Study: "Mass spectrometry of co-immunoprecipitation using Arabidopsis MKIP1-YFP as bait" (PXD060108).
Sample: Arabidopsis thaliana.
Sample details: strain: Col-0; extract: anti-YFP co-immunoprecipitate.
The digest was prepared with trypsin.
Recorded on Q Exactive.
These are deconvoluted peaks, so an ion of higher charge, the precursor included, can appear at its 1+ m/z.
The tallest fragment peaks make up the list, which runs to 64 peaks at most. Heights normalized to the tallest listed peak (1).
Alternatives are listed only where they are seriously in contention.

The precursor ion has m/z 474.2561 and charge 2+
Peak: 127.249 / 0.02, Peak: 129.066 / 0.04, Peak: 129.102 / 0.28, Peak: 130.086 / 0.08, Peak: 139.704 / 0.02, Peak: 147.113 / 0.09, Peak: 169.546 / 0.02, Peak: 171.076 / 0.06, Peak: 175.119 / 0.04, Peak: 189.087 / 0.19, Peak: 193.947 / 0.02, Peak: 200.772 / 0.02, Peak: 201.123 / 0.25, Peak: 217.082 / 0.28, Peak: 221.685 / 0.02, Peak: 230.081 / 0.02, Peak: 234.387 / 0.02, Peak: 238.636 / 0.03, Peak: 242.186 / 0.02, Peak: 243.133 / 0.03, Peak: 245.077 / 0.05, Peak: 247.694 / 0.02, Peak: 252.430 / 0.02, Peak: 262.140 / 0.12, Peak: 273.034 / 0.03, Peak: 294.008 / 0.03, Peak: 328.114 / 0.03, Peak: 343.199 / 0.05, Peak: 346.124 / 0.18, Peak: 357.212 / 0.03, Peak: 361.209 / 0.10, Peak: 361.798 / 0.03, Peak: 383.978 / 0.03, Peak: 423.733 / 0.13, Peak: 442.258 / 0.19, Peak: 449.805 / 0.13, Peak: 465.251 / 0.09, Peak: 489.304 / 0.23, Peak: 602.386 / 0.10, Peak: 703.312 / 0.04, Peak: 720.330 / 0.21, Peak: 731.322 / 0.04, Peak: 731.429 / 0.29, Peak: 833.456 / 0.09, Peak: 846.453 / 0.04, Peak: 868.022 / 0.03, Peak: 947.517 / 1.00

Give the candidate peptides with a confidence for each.
TDEIKVDK, 99%

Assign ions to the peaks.
y6 731.429
b2 217.082
y1-H2O 129.102
y4 489.304
a2 189.087
b3 346.124
y7++ 423.733
y2 262.140
y5 602.386
y3 361.209
p-H2O++ 465.251
y1 147.113
y1-NH3 130.086
int. DE 245.077
y3-H2O 343.199
y7 846.453
y6-H2O++ 357.212
int. EI 243.133
b3-H2O 328.114
int. IK 242.186

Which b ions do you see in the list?
b2 and b3.

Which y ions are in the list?
y1, y2, y3, y4, y5, y6 and y7.